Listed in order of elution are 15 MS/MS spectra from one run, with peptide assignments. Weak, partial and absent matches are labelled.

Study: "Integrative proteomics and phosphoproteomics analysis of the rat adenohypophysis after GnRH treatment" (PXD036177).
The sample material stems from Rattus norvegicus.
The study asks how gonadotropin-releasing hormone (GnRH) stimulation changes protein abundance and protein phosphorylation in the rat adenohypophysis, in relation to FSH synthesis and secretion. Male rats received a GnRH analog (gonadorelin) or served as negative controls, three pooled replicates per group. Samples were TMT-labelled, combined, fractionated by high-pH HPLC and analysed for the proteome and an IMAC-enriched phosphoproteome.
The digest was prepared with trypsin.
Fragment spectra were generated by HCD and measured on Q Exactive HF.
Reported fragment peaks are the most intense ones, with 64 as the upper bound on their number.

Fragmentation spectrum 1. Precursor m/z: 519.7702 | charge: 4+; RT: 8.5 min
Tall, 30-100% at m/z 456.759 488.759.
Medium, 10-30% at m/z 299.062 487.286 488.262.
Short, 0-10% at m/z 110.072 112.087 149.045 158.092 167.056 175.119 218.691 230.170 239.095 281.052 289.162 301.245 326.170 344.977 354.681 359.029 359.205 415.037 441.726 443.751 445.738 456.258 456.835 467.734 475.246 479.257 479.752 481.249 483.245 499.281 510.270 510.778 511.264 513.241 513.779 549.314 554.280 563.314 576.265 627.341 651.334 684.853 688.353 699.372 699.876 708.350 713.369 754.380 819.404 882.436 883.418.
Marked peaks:
mz,ion
110.07,H immonium
112.09,R-NH3 immonium
158.09,y1-NH3
175.12,y1
230.17,tag ion
289.16,y2
326.17,y6²⁺
354.68,y7²⁺
483.25,y4
513.78,b8²⁺
554.28,y5
563.31,b9²⁺
627.34,b10²⁺
651.33,y6
684.85,b11²⁺
708.35,y7
713.37,b12²⁺
Plausible peptides:
#1 [TMT6plex]-EQRPGSAAVQN[Deamidated]GPAGHNR (prob. 90%)
Matched intensity: 13% | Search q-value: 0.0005 | Taxon: Rattus norvegicus | Observed mass: 2075.052 Da | Residues the ladder does not order: E1-A8, G15-H16

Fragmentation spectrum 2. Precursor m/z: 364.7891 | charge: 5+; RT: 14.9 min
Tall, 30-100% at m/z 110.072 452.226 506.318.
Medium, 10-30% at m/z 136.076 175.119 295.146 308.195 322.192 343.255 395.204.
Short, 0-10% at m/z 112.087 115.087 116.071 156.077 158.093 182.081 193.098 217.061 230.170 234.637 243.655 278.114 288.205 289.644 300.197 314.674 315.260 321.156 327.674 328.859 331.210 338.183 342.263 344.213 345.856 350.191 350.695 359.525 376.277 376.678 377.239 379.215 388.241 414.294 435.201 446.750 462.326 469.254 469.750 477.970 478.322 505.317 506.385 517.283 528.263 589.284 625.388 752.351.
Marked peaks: no assignments
Plausible peptides: no peptide assigned
Observed mass: 1818.909 Da

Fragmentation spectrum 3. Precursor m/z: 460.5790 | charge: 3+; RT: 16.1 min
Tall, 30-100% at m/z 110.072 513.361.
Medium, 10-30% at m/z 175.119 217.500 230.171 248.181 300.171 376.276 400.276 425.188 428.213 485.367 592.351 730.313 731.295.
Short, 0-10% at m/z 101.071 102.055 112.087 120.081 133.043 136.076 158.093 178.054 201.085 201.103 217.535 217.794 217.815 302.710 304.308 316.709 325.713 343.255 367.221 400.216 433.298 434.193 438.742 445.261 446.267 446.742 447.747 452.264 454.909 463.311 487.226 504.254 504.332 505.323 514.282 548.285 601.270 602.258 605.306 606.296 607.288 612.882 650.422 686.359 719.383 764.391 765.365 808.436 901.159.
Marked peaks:
mz,ion
101.07,Q immonium
102.06,E immonium
110.07,H immonium
112.09,R-NH3 immonium
158.09,y1-NH3
175.12,y1
230.17,tag ion
316.71,b4-H2O²⁺
325.71,b4²⁺
343.26,b1
400.28,b2
425.19,y7-H2O²⁺
434.19,y7²⁺
438.74,b6²⁺
454.91,prec-NH3³⁺
485.37,a3
487.23,y4-NH3
504.25,y4
513.36,b3
601.27,y5
650.42,b4
730.31,y6
Plausible peptides:
#1 [TMT6plex]-LGIHED[Dehydrated]SQNR (prob. 45%)
#2 [TMT6plex]-LGIHE[Dehydrated]DSQNR (prob. 45%)
Observed mass: 1378.715 Da

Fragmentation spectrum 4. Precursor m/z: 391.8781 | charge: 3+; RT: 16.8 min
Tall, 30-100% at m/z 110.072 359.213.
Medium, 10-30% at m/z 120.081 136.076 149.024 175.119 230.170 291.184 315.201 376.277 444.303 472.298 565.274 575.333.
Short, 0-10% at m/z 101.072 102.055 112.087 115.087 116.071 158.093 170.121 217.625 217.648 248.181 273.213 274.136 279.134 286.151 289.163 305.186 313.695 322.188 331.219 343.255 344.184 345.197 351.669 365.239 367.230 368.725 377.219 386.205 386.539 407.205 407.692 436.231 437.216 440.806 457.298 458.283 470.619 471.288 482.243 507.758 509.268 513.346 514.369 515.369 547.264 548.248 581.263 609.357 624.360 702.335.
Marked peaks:
mz,ion
101.07,Q immonium
102.06,E immonium
110.07,H immonium
112.09,R-NH3 immonium
120.08,F immonium
158.09,y1-NH3
175.12,y1
230.17,tag ion
305.19,b3²⁺
331.22,a1
351.67,y5²⁺
359.21,b1
386.21,prec-NH3³⁺
386.54,prec-NH3³⁺ isotope
437.22,y3
444.30,a2
472.30,b2
547.26,y4-H2O
548.25,y4-NH3
565.27,y4
609.36,b3
702.34,y5
Plausible peptides:
#1 [TMT6plex]-EIHQFN[Deamidated]R (prob. 65%)
#2 [TMT6plex]-EIHQ[Deamidated]FNR (prob. 30%)
Taxon: Rattus norvegicus | Observed mass: 1172.612 Da

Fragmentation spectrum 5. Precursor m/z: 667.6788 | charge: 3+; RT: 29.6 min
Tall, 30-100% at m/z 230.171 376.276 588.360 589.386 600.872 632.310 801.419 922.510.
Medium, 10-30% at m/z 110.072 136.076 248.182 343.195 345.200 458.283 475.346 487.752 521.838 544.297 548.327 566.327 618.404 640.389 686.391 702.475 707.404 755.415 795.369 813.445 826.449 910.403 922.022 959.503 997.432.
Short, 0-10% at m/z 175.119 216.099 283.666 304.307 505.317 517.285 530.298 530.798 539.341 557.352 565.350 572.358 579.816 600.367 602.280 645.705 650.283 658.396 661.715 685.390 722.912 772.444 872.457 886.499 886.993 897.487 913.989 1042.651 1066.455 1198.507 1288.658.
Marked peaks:
mz,ion
136.08,Y immonium
230.17,tag ion
376.28,y1
475.35,y2
517.29,b3
572.36,y3-NH3
589.39,y3
632.31,b4
702.48,y4
795.37,b5
910.40,b6
997.43,b7
1066.46,b8-H2O
1198.51,b9
Plausible peptides:
#1 [TMT6plex]-SAEDYN[Deamidated]SSNTLNVK[TMT6plex] (prob. 99%)
Matched intensity: 38% | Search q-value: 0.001 | Taxon: Rattus norvegicus | Observed mass: 2000.015 Da | Residues the ladder does not order: S1-E3, S8-N9

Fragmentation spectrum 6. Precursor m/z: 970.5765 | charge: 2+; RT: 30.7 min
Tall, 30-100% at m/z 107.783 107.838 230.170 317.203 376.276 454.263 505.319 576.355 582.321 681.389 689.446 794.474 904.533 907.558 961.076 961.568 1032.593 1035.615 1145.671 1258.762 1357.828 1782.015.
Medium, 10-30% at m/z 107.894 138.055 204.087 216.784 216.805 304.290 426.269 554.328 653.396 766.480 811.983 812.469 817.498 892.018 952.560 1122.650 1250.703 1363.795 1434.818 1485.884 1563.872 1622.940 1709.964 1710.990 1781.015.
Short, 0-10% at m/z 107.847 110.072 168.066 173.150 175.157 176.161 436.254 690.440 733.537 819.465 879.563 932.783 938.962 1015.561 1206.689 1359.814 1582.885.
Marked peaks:
mz,ion
110.07,H immonium
230.17,tag ion
317.20,b1
376.28,y1
426.27,a2
436.25,b2-H2O
454.26,b2
505.32,y2
554.33,a3
576.36,y3
582.32,b3
653.40,a4
681.39,b4
689.45,y4
766.48,a5
794.47,b5
811.98,y12²⁺
817.50,y5
879.56,a6
904.53,y6
907.56,b6
961.08,prec-H2O²⁺
961.57,prec-NH3²⁺
1015.56,y7-NH3
1032.59,y7
1035.62,b7
1122.65,b8
1145.67,y8
1250.70,b9
1258.76,y9
1357.83,y10
1363.80,b10
1434.82,b11
1485.88,y11
1563.87,b12
1622.94,y12
Plausible peptides:
#1 [TMT6plex]-SHQVLLQSQLAEK[TMT6plex] via the M+1 peak (prob. 99%)
Matched intensity: 79% | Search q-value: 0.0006 | Taxon: Rattus norvegicus | Observed mass: 1939.138 Da (M+1 peak) | Residues the ladder does not order: none

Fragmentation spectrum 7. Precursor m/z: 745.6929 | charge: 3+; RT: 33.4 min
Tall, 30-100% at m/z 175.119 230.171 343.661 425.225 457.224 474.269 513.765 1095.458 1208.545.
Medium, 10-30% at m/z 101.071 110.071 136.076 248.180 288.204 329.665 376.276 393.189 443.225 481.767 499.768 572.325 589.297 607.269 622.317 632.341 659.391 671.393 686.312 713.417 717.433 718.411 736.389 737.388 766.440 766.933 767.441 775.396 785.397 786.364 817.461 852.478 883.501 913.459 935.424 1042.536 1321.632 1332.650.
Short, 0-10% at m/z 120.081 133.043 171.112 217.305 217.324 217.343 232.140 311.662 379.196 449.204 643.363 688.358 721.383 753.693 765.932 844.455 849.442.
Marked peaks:
mz,ion
101.07,Q immonium
110.07,H immonium
133.04,C(cam) immonium
175.12,y1
230.17,tag ion
288.20,y2
343.66,b4²⁺
379.20,y7-H2O²⁺
393.19,b5²⁺
457.22,b6²⁺
474.27,y4
513.77,b7²⁺
589.30,y5
622.32,b4-CH4SO
686.31,b4
688.36,y6
721.38,b5-CH4SO
775.40,y7
849.44,b6-CH4SO
935.42,y8
1095.46,y9
1208.55,y10
1321.63,y11
Plausible peptides:
#1 [TMT6plex]-M[Oxidation]DGHVQLIC[Carbamidomethyl]C[Carbamidomethyl]SVDGEIR via the M+1 peak (prob. 98%)
Matched intensity: 53% | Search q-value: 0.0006 | Taxon: Rattus norvegicus | Observed mass: 2234.057 Da (M+1 peak) | Residues the ladder does not order: M1-H4, G14-E15

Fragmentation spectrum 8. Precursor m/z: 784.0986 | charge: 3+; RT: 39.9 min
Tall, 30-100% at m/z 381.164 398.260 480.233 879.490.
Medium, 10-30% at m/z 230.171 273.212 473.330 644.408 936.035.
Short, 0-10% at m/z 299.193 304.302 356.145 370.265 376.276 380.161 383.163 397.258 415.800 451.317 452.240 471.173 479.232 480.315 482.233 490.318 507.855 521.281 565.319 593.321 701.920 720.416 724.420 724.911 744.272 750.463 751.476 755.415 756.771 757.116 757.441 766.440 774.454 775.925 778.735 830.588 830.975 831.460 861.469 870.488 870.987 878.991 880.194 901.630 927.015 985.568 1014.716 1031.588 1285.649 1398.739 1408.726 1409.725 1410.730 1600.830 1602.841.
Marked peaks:
mz,ion
230.17,tag ion
356.15,internal PEE
376.28,y1
381.16,b1
415.80,y3²⁺
451.32,y4²⁺
452.24,a2
471.17,internal PEED
473.33,y2
480.23,b2
507.86,y5²⁺
565.32,a3
593.32,b3
644.41,y8²⁺
701.92,y9²⁺
757.44,y10-H2O²⁺
766.44,y10²⁺
830.59,y3
830.98,y11²⁺
870.49,y12-H2O²⁺
870.99,y12-NH3²⁺
879.49,y12²⁺
901.63,y4
927.02,y13-H2O²⁺
936.04,y13²⁺
985.57,y14²⁺
1014.72,y5
Plausible peptides:
#1 [TMT6plex]-C[Trioxidation]VLPEEDSGELAK[TMT6plex]PK[TMT6plex] (prob. 90%)
Matched intensity: 68% | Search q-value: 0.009 | Taxon: Rattus norvegicus | Observed mass: 2349.274 Da | Residues the ladder does not order: S8-E10

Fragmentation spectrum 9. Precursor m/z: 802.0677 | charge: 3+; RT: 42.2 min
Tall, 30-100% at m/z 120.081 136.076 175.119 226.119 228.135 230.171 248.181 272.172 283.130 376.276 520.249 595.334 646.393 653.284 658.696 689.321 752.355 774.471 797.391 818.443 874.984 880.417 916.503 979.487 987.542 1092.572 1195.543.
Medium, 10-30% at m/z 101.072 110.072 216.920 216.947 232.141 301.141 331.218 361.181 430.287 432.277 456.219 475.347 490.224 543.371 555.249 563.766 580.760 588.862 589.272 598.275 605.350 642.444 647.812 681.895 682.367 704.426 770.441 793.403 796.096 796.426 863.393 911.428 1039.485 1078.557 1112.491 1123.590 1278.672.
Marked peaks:
mz,ion
101.07,Q immonium
136.08,Y immonium
175.12,y1
230.17,tag ion
331.22,b1
361.18,y3
490.22,y4
595.33,b3
653.28,y5
682.37,b4
752.36,y6
797.39,b5
863.39,y7-NH3
880.42,y7
911.43,b6
979.49,y8
1039.49,b7
1092.57,y9
1195.54,b9-H2O
1278.67,y11
Plausible peptides:
#1 [TMT6plex]-TTYSDNQSSVLVQVYEGER (prob. 99%)
Matched intensity: 36% | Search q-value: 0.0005 | Taxon: Rattus norvegicus | Observed mass: 2403.181 Da | Residues the ladder does not order: T2-Y3, S9-V10, G17-E18

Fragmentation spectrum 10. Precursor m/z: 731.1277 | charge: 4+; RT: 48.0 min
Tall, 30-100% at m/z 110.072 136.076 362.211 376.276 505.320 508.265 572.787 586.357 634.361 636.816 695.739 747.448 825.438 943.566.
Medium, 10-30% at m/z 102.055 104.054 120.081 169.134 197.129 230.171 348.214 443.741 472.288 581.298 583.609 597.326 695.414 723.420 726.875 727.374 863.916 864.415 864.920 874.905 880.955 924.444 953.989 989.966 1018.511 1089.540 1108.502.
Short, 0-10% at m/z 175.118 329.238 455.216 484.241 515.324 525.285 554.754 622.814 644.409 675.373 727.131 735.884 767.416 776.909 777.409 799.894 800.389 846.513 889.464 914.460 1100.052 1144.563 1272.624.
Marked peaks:
mz,ion
102.06,E immonium
104.05,M immonium
110.07,H immonium
136.08,Y immonium
169.13,internal PV-CO
197.13,internal PV
230.17,tag ion
329.24,b1
362.21,b4²⁺
376.28,y1
443.74,b5²⁺
472.29,y6²⁺
505.32,y2
508.27,b6²⁺
515.32,b2
572.79,b7²⁺
586.36,b3
634.36,y3
636.82,b8²⁺
723.42,b4
726.88,prec-NH3⁴⁺
727.13,prec-NH3⁴⁺ isotope
727.37,y10²⁺
747.45,y4
776.91,y11²⁺
777.41,y11²⁺ isotope
825.44,y12²⁺
846.51,y5
874.91,b12²⁺
880.96,y13-NH3²⁺
889.46,y13²⁺
924.44,b13²⁺
943.57,y6
953.99,y14²⁺
989.97,b14²⁺
1018.51,y15²⁺
1100.05,y16²⁺
1144.56,b7
1272.62,b8
Plausible peptides:
#1 [TMT6plex]-VWAHYEEQPVEEVMPVLEEK[TMT6plex] with a sodium ion in place of a proton (+21.982 Da); the site is not settled (prob. 90%)
Taxon: Rattus norvegicus | Observed mass: 2920.482 Da

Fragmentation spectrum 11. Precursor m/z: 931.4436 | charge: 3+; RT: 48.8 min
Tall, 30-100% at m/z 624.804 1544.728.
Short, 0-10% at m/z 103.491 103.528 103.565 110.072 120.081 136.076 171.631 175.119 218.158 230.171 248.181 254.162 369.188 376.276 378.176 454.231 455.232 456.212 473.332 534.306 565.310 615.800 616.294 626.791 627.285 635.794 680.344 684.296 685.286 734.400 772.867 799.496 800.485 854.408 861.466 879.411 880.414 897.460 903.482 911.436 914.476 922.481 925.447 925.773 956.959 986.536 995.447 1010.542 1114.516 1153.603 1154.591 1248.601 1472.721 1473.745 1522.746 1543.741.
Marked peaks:
mz,ion
120.08,F immonium
136.08,Y immonium
175.12,y1
230.17,tag ion
254.16,internal PR
369.19,internal DPR
378.18,y3-NH3
565.31,y5
615.80,y11-H2O²⁺
616.29,y11-NH3²⁺
624.80,y11²⁺
680.34,y6
684.30,internal PRDAED
880.41,y8
925.45,prec-H2O³⁺
925.77,prec-NH3³⁺
956.96,b15²⁺
995.45,y9
1114.52,b18²⁺
1248.60,y11
1544.73,b12
Plausible peptides:
#1 [TMT6plex]-GGPPFAFVEFEDPRDAEDAVYGR plus a sodium ion in place of a proton (+21.982 Da), site not determined (prob. 40%)
Observed mass: 2791.309 Da

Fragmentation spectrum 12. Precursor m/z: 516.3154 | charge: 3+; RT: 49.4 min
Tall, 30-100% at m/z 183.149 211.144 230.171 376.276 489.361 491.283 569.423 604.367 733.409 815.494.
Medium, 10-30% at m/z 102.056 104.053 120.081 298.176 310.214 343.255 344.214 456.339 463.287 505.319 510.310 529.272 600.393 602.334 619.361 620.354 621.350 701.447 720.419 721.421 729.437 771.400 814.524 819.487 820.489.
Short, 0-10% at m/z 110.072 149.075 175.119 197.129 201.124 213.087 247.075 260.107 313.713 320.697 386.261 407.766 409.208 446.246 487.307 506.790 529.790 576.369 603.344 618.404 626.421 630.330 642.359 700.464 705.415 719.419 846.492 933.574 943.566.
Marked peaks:
mz,ion
102.06,E immonium
120.08,F immonium
197.13,internal LT[Dehydrated]
213.09,internal T[Dehydrated]E
230.17,tag ion
344.21,b1
376.28,y1
407.77,y5²⁺
463.29,a2
489.36,y2
491.28,b2
510.31,prec-H2O³⁺
576.37,a3
600.39,y3-H2O
604.37,b3
618.40,y3
701.45,y4
705.42,a4
733.41,b4
814.52,y5
846.49,b5
943.57,y6
Plausible peptides:
#1 [TMT6plex]-NFLELT[Dehydrated]ELK[TMT6plex] (prob. 85%)
Matched intensity: 49% | Taxon: Rattus norvegicus | Observed mass: 1545.924 Da | Residues the ladder does not order: none

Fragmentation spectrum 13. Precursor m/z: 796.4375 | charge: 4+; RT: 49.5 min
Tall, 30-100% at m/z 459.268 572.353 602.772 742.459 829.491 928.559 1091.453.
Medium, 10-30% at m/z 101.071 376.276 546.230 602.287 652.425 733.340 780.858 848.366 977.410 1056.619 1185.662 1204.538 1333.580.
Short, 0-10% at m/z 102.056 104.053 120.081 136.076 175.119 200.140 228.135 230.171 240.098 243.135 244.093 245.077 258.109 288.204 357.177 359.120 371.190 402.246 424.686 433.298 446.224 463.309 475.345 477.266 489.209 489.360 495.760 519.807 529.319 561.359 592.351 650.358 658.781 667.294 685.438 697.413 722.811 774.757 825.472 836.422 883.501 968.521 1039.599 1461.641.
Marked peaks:
mz,ion
101.07,Q immonium
104.05,M immonium
175.12,y1
230.17,tag ion
288.20,y2
572.35,b4
685.44,b5
Plausible peptides:
#1 [TMT6plex]-LAASLAAC[Carbamidomethyl]AQLSALAASHRM[Oxidation]WALQ[Deamidated]RLR (prob. 40%)
#2 [TMT6plex]-NYQQHRVLVTC[Carbamidomethyl]QALGEQVIALSVGNR (prob. 20%)
Observed mass: 3181.721 Da

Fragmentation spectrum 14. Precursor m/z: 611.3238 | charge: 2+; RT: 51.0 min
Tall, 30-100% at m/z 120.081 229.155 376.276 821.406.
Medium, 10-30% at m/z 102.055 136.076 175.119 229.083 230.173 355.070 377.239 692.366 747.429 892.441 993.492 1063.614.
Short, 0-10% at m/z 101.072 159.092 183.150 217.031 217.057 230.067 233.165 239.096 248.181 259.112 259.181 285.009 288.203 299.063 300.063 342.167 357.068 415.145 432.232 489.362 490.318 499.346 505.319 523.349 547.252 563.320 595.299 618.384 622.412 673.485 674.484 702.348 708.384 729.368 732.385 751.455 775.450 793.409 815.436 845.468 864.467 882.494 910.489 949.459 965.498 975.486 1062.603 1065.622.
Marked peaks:
mz,ion
102.06,E immonium
120.08,F immonium
159.09,W immonium
229.16,y2
230.17,tag ion
377.24,b1
563.32,b2
692.37,b3
793.41,a4
821.41,b4
892.44,b5
965.50,a6
975.49,b6-H2O
993.49,b6
Plausible peptides:
#1 [TMT6plex]-FWEEATPL (prob. 99%)
Matched intensity: 45% | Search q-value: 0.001 | Taxon: Rattus norvegicus | Observed mass: 1220.633 Da | Residues the ladder does not order: P7-L8

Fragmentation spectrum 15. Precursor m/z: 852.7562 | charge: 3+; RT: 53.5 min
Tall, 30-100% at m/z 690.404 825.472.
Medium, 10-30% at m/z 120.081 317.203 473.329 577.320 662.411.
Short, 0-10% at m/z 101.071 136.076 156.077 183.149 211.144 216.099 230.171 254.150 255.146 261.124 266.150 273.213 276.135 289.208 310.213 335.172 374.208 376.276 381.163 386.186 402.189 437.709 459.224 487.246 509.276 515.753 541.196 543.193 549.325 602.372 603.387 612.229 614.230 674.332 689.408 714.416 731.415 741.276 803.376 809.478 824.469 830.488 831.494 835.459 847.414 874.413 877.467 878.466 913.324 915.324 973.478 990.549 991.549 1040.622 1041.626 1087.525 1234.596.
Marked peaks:
mz,ion
101.07,Q immonium
120.08,F immonium
136.08,Y immonium
156.08,y1
230.17,tag ion
255.15,y2
386.19,y3
674.33,b4
803.38,b5
847.41,y7
874.41,b6
973.48,b7
1087.53,b9
1234.60,b10
Plausible peptides:
#1 [TMT6plex]-QDSNEAVGGFFSQIGQLYMVH (prob. 90%)
Matched intensity: 14% | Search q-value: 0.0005 | Observed mass: 2555.247 Da | Residues the ladder does not order: Q1-N4, F11-I14, G15-Y18